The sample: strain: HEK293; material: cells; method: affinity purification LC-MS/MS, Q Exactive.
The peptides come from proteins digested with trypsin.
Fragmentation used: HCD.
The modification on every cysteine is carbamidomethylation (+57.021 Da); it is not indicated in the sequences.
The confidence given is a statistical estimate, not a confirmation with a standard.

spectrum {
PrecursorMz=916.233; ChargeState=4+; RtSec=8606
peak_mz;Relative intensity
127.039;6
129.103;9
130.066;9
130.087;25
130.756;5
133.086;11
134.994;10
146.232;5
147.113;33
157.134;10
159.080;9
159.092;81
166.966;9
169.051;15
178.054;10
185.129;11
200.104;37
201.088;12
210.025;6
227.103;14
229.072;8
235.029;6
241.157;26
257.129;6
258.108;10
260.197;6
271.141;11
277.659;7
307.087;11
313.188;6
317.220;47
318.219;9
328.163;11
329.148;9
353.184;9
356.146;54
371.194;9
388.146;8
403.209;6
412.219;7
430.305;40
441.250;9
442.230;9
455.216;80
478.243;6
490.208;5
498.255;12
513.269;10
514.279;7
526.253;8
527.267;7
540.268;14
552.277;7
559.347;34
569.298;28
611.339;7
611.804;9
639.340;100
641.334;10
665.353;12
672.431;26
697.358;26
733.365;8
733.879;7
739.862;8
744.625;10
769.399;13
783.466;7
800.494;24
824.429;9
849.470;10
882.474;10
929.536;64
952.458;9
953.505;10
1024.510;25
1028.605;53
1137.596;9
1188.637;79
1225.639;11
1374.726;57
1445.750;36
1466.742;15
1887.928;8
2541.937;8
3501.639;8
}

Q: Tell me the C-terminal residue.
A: Lysine, K.

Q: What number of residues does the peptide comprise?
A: Length: 33 residues.

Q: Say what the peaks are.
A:
147.113 y1
260.197 y2
317.220 y3
430.305 y4
559.347 y5
672.431 y6
800.494 y7
929.536 y8
1028.605 y9
1188.637 y10
1374.726 y11
1445.750 y12
185.129 b2
540.268 b5
639.340 b6
849.470 b8
129.103 y1-H2O
130.087 y1-NH3
783.466 y7-NH3
157.134 a2
611.339 a6
200.104 internal-AQ
201.088 internal-AE
227.103 internal-PE
258.108 internal-QE
271.141 internal-AQA
313.188 internal-QLA
328.163 internal-QAQ
329.148 internal-EAQ
353.184 internal-QEL-H2O
356.146 internal-PEE
371.194 internal-QEL
441.250 internal-AQQL
442.230 internal-LAQE
455.216 internal-PEEV
498.255 internal-PLSAE
569.298 internal-PLSAEA
665.353 internal-PEEVPL
159.092 immonium W

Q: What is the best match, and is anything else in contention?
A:
* LAPEEVPLSAEAQAQQLAQELAWCVEQLELGLK, probability 99%